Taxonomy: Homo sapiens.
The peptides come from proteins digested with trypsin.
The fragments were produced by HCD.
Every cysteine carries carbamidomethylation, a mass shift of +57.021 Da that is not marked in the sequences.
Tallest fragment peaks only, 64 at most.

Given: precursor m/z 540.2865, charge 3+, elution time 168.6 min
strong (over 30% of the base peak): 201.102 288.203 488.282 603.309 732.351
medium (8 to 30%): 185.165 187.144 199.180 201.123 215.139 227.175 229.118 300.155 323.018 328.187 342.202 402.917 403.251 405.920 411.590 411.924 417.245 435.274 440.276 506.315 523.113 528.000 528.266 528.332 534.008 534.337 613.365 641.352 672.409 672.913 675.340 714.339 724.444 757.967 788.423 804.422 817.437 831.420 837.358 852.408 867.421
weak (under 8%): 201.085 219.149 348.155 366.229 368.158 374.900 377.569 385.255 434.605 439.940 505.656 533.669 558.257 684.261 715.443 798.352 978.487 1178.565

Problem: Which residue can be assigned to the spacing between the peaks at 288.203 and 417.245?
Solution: Delta = 129.042; match: glutamate (E) (residue mass 129.043).

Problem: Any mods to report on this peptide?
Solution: Yep: deamidation on N2.

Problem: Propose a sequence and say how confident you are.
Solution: LN[Deamidated]LVEAFVEDAELR
Confidence: 99%

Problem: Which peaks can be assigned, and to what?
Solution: [(201.085, "internal EA"), (201.123, "a2"), (229.118, "b2"), (288.203, "y2"), (300.155, "internal VEA"), (328.187, "internal N[Deamidated]LV"), (342.202, "b3"), (348.155, "internal EAF"), (417.245, "y3"), (488.282, "y4"), (603.309, "y5"), (641.352, "b6"), (714.339, "y6-18"), (732.351, "y6"), (788.423, "b7"), (831.420, "y7"), (978.487, "y8"), (1178.565, "y10")]